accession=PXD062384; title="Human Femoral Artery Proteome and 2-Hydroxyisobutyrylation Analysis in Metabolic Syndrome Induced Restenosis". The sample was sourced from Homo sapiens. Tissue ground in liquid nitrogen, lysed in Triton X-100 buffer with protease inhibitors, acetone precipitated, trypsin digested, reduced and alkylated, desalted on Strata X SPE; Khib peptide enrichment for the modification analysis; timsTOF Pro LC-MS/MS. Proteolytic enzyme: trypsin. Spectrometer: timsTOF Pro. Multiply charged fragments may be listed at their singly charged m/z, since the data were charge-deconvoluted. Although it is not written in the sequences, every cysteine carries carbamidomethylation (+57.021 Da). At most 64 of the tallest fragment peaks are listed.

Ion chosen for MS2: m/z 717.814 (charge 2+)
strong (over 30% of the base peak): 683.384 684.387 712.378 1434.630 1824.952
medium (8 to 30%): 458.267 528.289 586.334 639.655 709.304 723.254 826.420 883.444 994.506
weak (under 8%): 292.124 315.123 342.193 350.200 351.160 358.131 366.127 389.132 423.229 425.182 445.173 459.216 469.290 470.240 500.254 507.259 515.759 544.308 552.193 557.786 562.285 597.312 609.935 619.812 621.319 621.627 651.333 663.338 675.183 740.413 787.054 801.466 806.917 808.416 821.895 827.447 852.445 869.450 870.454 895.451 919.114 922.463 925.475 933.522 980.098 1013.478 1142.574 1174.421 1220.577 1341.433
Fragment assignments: b3+ at 366.13, internal SDGE at 389.13, y5+ at 528.29, b5+ at 552.19, y6-H2O+ at 597.31, prec-NH3++ at 709.30, y7+ at 712.38, b7+ at 723.25, y8-H2O+ at 808.42, y8+ at 826.42, y9+ at 883.44, prec+ at 1434.63
Shortlist:
#1 YSDGEGNPSPAQGR 0.75
Measured neutral mass: 1433.613 Da